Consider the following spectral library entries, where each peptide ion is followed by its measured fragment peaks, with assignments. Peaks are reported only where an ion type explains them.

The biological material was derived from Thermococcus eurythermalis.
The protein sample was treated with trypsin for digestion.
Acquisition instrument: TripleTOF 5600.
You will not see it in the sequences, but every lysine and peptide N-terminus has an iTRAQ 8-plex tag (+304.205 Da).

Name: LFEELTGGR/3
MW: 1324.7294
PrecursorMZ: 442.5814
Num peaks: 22
102.053 36 immonium E
158.090 39 y1-NH3
215.110 18 y2-NH3
232.140 18 y2
272.138 32 y3-NH3
289.163 74 y3
305.210 22 tag ion
373.187 29 y4-NH3
390.206 100 y4
390.306 23 a1
485.289 8 y5-H2O
503.290 64 y5
537.364 39 a2
565.368 35 b2
614.324 26 y6-H2O
632.326 53 y6
666.411 11 a3
694.397 23 b3
743.365 19 y7-H2O
761.382 14 y7
823.454 21 b4
908.448 5 y8
Posterior probability: 99%

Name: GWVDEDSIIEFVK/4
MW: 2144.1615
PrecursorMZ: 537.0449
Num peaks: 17
159.090 45 immonium W
305.212 32 tag ion
362.231 100 b1
451.314 100 y1
518.324 19 y6-NH3^2
520.308 67 a2
548.304 80 b2
550.385 40 y2
647.392 12 b3
697.456 20 y3
762.411 35 b4
808.487 10 y4-H2O
891.437 12 b5
892.458 10 y12^2
1006.468 37 b6
1075.490 22 b7-H2O
1093.488 20 b7
Posterior probability: 99%